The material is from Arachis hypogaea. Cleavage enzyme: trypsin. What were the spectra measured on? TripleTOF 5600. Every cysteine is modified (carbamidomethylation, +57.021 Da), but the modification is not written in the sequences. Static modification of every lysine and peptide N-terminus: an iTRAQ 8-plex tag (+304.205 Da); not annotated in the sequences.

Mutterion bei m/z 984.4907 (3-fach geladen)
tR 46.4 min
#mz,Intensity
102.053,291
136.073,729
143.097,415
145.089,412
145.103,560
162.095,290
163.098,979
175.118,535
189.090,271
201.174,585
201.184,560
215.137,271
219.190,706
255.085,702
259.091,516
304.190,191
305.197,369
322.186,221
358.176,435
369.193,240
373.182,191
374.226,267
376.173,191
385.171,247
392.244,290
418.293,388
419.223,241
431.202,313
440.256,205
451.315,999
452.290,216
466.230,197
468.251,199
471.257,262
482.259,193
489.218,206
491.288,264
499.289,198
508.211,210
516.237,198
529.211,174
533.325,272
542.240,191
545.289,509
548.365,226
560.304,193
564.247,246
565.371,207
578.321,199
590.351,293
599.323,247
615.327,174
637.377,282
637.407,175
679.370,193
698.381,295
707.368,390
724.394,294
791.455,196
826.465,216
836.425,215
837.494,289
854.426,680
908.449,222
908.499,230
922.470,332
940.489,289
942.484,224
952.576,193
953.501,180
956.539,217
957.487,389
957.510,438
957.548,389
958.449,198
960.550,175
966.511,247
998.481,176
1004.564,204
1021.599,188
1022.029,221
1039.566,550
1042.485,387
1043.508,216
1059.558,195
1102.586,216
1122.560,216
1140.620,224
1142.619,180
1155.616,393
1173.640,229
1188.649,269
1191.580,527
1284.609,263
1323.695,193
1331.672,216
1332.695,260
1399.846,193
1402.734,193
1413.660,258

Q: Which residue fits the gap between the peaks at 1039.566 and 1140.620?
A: The gap is 101.054, which matches threonine (T), residue mass 101.048.

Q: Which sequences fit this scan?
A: SWEFMGLEQNGEVTSN(deam)SIWK (0.95)

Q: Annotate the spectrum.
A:
y(1) +K: 451.315
y(2) +W: 637.407
y(4) +SI: 837.494
y(6) +SN(deam): 1039.566
y(7) +T: 1140.620
b(1) +S: 392.244
b(2) +W: 578.321
b(3) +E: 707.368
b(4) +F: 854.426
b(6) +MG: 1042.485
b(8) +LE: 1284.609
y(5)-NH3++: 468.251
b(2)-H2O: 560.304
b(4)-H2O: 836.425
a(3): 679.370
E immonium: 102.053

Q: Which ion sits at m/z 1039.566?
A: What appears at m/z 1039.566 is y(6), namely the last 6 residues (SNSIWK), charge 1+.

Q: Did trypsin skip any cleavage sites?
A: None.

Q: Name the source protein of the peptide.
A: Subtilisin-like protease SBT5.3 (Ahy_B04g069032, A0A444ZBE7), residues 115 to 134.

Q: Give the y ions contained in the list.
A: y1, y2, y4, y6 and y7.